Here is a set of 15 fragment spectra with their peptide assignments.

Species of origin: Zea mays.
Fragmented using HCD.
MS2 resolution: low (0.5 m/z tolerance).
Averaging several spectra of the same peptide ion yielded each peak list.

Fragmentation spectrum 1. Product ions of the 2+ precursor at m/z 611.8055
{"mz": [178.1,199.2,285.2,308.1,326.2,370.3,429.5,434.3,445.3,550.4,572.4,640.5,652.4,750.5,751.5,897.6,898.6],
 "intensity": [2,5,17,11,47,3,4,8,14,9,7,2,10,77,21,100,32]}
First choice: MGHFVTVFER [high]
Assigned peaks: b3-H2O at 308.1, b3 at 326.2, y3-NH3 at 434.3, a4 at 445.3, y4 at 550.4, b5 at 572.4, y6 at 750.5, y6 isotope at 751.5, y7 at 897.6, y7 isotope at 898.6

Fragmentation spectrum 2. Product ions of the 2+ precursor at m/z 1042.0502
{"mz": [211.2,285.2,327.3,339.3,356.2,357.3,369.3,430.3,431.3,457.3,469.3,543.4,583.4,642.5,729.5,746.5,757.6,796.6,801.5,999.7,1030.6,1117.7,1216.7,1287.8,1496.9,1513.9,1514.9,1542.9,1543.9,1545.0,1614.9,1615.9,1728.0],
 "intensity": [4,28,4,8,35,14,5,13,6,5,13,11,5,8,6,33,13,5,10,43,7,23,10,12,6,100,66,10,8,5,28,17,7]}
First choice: NVAALTPEAVSTQTGAFLHR [high]
Assigned peaks: b3 at 285.2, b4-NH3 at 339.3, b4 at 356.2, b5 at 469.3, y14++ at 757.6, b8 at 796.6, y7 at 801.5, y9 at 1030.6, y10 at 1117.7, y11 at 1216.7, y12 at 1287.8, y14-NH3 at 1496.9, y14 at 1513.9, y14 isotope at 1514.9, y15 at 1614.9, y15 isotope at 1615.9, y16 at 1728.0

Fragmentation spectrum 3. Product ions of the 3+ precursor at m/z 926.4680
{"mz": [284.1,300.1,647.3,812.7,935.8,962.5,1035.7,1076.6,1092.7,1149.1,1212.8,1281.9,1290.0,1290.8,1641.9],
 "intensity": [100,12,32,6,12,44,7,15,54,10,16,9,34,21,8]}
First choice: QAPGELPTLNDWENHLTTIFPEVR [high]
Assigned peaks: y5 at 647.3, y13-H2O++ at 812.7, y15++ at 935.8, y8 at 962.5, y10 or y20++ at 1212.8, y22++ at 1290.0, y13 at 1641.9

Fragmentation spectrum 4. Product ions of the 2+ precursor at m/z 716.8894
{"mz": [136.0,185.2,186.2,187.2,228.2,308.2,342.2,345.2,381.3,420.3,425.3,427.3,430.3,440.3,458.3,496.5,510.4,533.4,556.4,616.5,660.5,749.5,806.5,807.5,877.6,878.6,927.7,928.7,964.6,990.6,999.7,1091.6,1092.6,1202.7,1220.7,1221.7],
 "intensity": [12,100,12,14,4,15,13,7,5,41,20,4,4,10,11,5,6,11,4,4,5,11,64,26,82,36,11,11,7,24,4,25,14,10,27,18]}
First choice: LVETLAGDTILC[+57.0215]K [very high]
Assigned peaks: a2 at 185.2, b3 at 342.2, y3 at 420.3, b4-H2O at 425.3, y8-H2O++ at 430.3, y4 at 533.4, b5 at 556.4, y5-H2O at 616.5, y12++ at 660.5, y6 at 749.5, y7 at 806.5, y7 isotope at 807.5, y8 at 877.6, y8 isotope at 878.6, y9 at 990.6, y10 at 1091.6, y10 isotope at 1092.6, y11-H2O at 1202.7, y11 at 1220.7, y11 isotope at 1221.7

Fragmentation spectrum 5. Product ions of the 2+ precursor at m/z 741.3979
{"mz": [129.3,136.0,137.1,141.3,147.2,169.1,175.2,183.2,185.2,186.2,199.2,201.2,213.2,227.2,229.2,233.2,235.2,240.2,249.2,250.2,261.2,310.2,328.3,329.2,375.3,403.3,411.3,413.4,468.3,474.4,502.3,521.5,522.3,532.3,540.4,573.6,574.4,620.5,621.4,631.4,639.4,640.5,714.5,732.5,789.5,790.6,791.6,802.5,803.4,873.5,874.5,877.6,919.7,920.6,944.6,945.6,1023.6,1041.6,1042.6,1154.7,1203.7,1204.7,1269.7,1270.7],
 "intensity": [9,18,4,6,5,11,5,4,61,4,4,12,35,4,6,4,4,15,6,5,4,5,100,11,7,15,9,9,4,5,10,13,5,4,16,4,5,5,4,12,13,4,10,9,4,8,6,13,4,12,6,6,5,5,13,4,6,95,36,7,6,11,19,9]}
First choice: LVDLPAAYVETYK [very high]
Assigned peaks: imm(Y) at 136.0, y1 at 147.2, a2 at 185.2, b2 at 213.2, b3 at 328.3, y3 at 411.3, a4 at 413.4, y9++ at 521.5, y4 at 540.4, y5 at 639.4, y5 isotope at 640.5, prec-H2O++ at 732.5, y6 at 802.5, y6 isotope at 803.4, y7 at 873.5, y7 isotope at 874.5, y8 at 944.6, y8 isotope at 945.6, y9-H2O at 1023.6, y9 at 1041.6, y9 isotope at 1042.6, y11 at 1269.7, y11 isotope at 1270.7

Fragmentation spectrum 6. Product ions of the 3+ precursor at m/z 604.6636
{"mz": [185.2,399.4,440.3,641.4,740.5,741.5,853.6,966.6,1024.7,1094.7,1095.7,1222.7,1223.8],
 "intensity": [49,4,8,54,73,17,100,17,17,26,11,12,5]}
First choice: LAIEYGAAGIIVSNHGAR [high]
Assigned peaks: b2 at 185.2, a4 at 399.4, y4 at 440.3, y6 at 641.4, y7 at 740.5, y7 isotope at 741.5, y8 at 853.6, y9 at 966.6, y11 at 1094.7, y11 isotope at 1095.7, y13 at 1222.7, y13 isotope at 1223.8

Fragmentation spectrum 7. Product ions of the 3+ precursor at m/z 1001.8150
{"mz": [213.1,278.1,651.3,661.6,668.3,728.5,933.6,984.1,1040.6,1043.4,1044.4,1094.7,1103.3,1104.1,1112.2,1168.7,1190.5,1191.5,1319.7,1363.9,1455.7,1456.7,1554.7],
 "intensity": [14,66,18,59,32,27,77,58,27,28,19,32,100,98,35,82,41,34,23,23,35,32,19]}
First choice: NYYNLLQQTPDVVHQFYSEASTMVR [high]
Assigned peaks: b2 at 278.1, b5-NH3 at 651.3, b5 at 668.3, y12++ at 728.5, y16++ at 933.6, y17++ at 984.1, y9 at 1043.4, y9 isotope at 1044.4, y19++ at 1112.2, y20++ at 1168.7, y10 at 1190.5, y10 isotope at 1191.5, y23++ at 1363.9, y12 at 1455.7, y12 isotope at 1456.7, y13 at 1554.7

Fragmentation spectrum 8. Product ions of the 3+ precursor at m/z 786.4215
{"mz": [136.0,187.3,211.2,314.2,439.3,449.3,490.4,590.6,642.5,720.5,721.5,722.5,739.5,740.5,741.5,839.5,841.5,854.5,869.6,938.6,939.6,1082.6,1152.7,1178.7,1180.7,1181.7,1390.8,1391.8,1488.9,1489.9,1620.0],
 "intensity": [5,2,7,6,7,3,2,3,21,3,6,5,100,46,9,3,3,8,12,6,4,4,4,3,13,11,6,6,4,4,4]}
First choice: LEAFSALHPDVPIIDPPAAIDR [high]
Assigned peaks: b3 at 314.2, y6 at 642.5, y7-H2O at 721.5, y7 at 739.5, y7 isotope at 740.5, a8 at 841.5, y8 at 854.5, b8 at 869.6, a9 at 938.6, a11 at 1152.7, b11 at 1180.7, b11 isotope at 1181.7, b13 at 1390.8, y14 at 1488.9, y14 isotope at 1489.9

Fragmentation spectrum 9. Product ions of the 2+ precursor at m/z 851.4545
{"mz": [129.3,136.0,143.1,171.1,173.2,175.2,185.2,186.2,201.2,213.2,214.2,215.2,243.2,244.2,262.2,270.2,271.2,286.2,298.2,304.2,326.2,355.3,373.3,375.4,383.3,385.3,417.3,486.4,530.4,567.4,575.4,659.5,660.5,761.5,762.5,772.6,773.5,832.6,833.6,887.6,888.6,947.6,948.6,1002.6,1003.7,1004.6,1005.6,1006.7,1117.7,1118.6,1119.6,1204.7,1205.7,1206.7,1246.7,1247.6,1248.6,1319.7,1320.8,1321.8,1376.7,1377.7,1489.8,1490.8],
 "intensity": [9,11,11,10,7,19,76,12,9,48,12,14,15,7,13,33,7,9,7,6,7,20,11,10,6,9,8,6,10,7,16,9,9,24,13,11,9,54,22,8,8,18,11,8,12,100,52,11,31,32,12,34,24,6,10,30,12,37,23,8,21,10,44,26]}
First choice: LVGLDSLGDAGESLISR [very high]
Assigned peaks: y1 at 175.2, a2 at 185.2, b2 at 213.2, y2 at 262.2, b3 at 270.2, a4 at 355.3, y3 at 375.4, b4 at 383.3, b6-H2O at 567.4, y5 at 575.4, y7 at 761.5, y7 isotope at 762.5, y8 at 832.6, y8 isotope at 833.6, y9 at 947.6, y9 isotope at 948.6, y10 at 1004.6, y10 isotope at 1005.6, y11 at 1117.7, y12 at 1204.7, y12 isotope at 1205.7, y13 at 1319.7, y13 isotope at 1320.8, y15 at 1489.8, y15 isotope at 1490.8

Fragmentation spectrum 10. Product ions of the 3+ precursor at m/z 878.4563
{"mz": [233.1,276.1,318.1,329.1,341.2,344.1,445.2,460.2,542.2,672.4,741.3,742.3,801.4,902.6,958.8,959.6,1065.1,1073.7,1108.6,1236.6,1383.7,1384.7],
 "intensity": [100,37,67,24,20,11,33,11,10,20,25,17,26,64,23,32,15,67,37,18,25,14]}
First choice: LFGAVNDIFC[+57.0215]LFQGHIENIANLK [high]
Assigned peaks: a2 at 233.1, b3 at 318.1, y4 at 445.2, a5 at 460.2, y6 at 672.4, y7 at 801.4, y15++ at 902.6, y16++ at 958.8, y18++ at 1073.7, y10 at 1108.6, y11 at 1236.6, y12 at 1383.7, y12 isotope at 1384.7

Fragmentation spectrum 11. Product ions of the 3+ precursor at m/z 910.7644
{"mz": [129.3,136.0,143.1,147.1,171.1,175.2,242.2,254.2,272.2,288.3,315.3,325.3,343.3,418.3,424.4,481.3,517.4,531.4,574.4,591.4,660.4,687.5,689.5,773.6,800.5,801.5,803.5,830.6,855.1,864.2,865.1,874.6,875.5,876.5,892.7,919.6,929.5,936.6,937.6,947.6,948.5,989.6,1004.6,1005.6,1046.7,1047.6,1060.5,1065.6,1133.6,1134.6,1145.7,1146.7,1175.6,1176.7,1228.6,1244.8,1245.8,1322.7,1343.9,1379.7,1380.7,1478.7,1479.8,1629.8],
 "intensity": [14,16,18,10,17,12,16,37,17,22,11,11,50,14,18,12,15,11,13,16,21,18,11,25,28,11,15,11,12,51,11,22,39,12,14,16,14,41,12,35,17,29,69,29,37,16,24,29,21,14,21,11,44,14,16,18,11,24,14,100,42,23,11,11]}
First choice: RC[+57.0215]QELLFGPPDGGGLEEGNLSAEER [high]
Assigned peaks: a1 at 129.3, y1 at 175.2, b4 at 574.4, y5 at 591.4, b6 at 800.5, b16-H2O++ or y17-H2O++ at 855.1, y17++ or b16++ at 864.2, y8 at 875.5, y8 isotope at 876.5, y18++ at 892.7, a7 or b17-H2O++ at 919.6, b7-H2O at 929.5, b7 at 947.6, b7 isotope at 948.5, y9 or b8 at 1004.6, y10 at 1133.6, y10 isotope at 1134.6, y11-H2O at 1228.6, y16 at 1629.8

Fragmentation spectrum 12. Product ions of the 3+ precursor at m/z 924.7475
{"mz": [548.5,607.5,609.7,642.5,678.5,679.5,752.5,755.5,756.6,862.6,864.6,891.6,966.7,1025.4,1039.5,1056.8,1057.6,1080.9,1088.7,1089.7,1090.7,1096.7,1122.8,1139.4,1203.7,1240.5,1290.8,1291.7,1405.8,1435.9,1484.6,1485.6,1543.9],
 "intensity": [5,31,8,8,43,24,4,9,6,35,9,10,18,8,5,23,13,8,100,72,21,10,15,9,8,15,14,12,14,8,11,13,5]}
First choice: LSPFTDYMDC[+57.0215]HDSDPEALAGYLVR [high]
Assigned peaks: y5 at 607.5, y6 at 678.5, y6 isotope at 679.5, y8 at 862.6, b15++ at 891.6, y18++ at 1056.8, y10 at 1088.7, y10 isotope at 1089.7, y11 at 1203.7, y12 at 1290.8, y12 isotope at 1291.7, y13 at 1405.8

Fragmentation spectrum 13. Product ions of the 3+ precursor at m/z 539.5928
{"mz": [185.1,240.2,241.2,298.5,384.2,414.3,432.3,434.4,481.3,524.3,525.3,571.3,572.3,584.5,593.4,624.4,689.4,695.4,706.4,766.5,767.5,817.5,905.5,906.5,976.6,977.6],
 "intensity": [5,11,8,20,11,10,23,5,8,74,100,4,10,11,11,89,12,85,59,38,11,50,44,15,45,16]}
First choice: QEFHVAAQNC[+57.0215]WVK [high]
Taxon: Zea mays
Assigned peaks: b2-H2O at 240.2, y3-H2O at 414.3, y3 at 432.3, b4-H2O at 524.3, b4-NH3 at 525.3, b10-H2O++ at 584.5, b10++ at 593.4, b5-NH3 at 624.4, y5-NH3 at 689.4, y5 at 706.4, y7 at 905.5, y7 isotope at 906.5, y8 at 976.6, y8 isotope at 977.6

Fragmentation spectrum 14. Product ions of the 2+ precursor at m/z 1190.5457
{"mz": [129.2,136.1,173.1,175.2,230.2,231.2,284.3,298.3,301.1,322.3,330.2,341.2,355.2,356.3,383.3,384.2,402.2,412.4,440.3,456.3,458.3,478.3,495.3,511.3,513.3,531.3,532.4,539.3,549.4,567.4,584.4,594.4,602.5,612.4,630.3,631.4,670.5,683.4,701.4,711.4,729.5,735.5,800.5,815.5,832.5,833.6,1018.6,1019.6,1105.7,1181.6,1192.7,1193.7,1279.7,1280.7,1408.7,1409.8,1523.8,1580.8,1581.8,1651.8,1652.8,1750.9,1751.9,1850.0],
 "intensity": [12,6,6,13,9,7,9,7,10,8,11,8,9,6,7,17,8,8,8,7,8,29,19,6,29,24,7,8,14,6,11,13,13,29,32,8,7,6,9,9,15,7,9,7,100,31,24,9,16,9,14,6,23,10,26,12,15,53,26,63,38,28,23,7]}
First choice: N[+0.9840]GGATEVVAGDESSSWPWAGVFR [very high]
Assigned peaks: b2 at 173.1, y1 at 175.2, b3 at 230.2, b4-NH3 at 284.3, b4 at 301.1, y2 at 322.3, b5-H2O at 384.2, b5 at 402.2, y4 at 478.3, b6-H2O at 513.3, b6 at 531.3, y5 at 549.4, a7 at 602.5, b7-H2O at 612.4, b7 at 630.3, a8 at 701.4, b8-H2O at 711.4, b8 at 729.5, y6 at 735.5, b9 at 800.5, y7-NH3 at 815.5, y7 at 832.5, y7 isotope at 833.6, y8 at 1018.6, y8 isotope at 1019.6, y9 at 1105.7, prec-H2O++ at 1181.6, y10 at 1192.7, y10 isotope at 1193.7, y11 at 1279.7, y11 isotope at 1280.7, y12 at 1408.7, y12 isotope at 1409.8, y13 at 1523.8, y14 at 1580.8, y14 isotope at 1581.8, y15 at 1651.8, y15 isotope at 1652.8, y16 at 1750.9, y16 isotope at 1751.9, y17 at 1850.0

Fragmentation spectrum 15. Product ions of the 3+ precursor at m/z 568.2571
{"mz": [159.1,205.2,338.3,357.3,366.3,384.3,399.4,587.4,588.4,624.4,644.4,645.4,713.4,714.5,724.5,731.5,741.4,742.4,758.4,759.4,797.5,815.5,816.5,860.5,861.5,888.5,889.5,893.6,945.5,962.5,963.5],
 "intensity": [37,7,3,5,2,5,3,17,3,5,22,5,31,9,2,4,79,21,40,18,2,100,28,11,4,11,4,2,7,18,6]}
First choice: REDPGWFGGGGGEEPR [high]
Assigned peaks: imm(W) at 159.1, y9-H2O++ at 399.4, y5 at 587.4, y5 isotope at 588.4, y6 at 644.4, y6 isotope at 645.4, a6 at 713.4, b6-NH3 at 724.5, b6 at 741.4, b6 isotope at 742.4, y8 at 758.4, y8 isotope at 759.4, y9-H2O at 797.5, y9 at 815.5, y9 isotope at 816.5, a7 at 860.5, b7 at 888.5, b7 isotope at 889.5, b8 at 945.5, y10 at 962.5, y10 isotope at 963.5